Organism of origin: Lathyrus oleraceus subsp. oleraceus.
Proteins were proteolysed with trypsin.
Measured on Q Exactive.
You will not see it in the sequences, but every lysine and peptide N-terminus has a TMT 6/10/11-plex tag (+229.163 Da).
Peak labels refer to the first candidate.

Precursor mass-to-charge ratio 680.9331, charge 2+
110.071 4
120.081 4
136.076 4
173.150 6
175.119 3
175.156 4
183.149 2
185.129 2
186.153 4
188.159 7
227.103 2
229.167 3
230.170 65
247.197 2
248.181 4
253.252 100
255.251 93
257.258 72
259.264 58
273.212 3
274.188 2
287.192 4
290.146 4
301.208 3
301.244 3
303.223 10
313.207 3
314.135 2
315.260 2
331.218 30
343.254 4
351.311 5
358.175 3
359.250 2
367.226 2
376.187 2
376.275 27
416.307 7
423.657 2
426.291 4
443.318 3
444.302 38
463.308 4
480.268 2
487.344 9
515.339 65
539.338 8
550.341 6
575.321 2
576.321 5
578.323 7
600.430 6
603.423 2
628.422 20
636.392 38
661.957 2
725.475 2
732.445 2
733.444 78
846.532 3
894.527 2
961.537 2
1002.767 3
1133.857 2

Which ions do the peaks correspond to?
136.076 is imm. Y | 230.170 is whole tag | 303.223 is a1 | 331.218 is b1 | 358.175 is int(PPY) | 359.250 is y1-NH3 | 367.226 is y4++ | 376.275 is y1 | 416.307 is a2 | 426.291 is b2-H2O | 444.302 is b2 | 487.344 is a3 | 515.339 is b3 | 539.338 is y2 | 600.430 is a4 | 628.422 is b4 | 636.392 is y3 | 725.475 is b5 | 733.444 is y4 | 846.532 is y5

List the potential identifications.
TIALPPYK, 99%